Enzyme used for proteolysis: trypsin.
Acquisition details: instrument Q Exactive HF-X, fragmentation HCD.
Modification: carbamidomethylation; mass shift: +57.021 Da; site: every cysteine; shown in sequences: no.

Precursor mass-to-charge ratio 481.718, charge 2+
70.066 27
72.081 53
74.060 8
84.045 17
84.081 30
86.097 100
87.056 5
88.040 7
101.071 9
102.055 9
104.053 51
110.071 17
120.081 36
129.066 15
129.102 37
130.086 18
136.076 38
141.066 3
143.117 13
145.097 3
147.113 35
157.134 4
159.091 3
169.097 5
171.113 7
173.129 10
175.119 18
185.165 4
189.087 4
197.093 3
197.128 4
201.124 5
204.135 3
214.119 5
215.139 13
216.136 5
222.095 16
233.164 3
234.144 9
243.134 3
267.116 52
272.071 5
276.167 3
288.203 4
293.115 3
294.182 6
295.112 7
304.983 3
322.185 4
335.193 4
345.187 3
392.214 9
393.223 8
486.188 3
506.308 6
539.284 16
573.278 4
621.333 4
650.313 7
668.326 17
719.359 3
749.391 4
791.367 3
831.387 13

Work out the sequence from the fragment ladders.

The neutral mass of the precursor (m/z 481.718, 2+) is 961.421 Da.

The y series goes from the C-terminus, and its starting value is water plus a proton (19.018):
y1 147.113: +128.095 = K
y2 234.144: +87.031 = S
y3 335.193: +101.049 = T
y4 392.214: +57.021 = G
y5 539.284: +147.070 = F
y6 668.326: +129.042 = E
y7 831.387: +163.061 = Y
From: last y ion; to: whole peptide (MH+); difference: 131.04 = M

The spectrum matches MYEFGTSK, whose calculated mass is 961.422 Da.

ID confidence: 99%
Assigned peaks: a2 267.116, imm M 104.053, imm Y 136.076, y1-H2O 129.102, imm F 120.081, y1 147.113, imm K-NH3 84.081, y1-NH3 130.086, y6 668.326, imm E-H2O 84.045, y5 539.284, y7 831.387, y4 392.214, y2 234.144, imm E 102.055, imm T 74.060, b2 295.112, y6-H2O 650.313, y2-H2O 216.136, y3 335.193